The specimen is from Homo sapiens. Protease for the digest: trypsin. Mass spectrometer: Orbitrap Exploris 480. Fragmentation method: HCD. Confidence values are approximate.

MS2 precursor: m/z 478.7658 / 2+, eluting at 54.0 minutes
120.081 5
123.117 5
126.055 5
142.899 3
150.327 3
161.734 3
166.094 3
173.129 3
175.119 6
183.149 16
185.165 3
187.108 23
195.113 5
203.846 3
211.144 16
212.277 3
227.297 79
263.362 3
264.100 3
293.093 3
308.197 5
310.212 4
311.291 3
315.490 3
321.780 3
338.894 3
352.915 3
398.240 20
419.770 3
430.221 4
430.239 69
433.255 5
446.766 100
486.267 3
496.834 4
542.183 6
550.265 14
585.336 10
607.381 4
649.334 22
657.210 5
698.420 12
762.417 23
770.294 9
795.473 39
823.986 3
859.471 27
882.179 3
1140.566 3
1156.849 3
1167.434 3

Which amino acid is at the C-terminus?
Residue: arginine (R).

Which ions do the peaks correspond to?
175.12 (y1) | 550.27 (y4) | 649.33 (y5) | 762.42 (y6) | 859.47 (y7) | 430.24 (y7 2+) | 195.11 (b2) | 308.20 (b3) | 486.27 (y4-CH4SO) | 585.34 (y5-CH4SO) | 698.42 (y6-CH4SO) | 795.47 (y7-CH4SO) | 398.24 (y7-CH4SO 2+) | 446.77 (prec-CH4SO 2+) | 310.21 (int(PLV))

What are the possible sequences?
1. PPLVEVM(ox)R [99%]

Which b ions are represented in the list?
b2 and b3.

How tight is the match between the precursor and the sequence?
Taking 478.7653 as the calculated m/z, the error equals +1.0 ppm.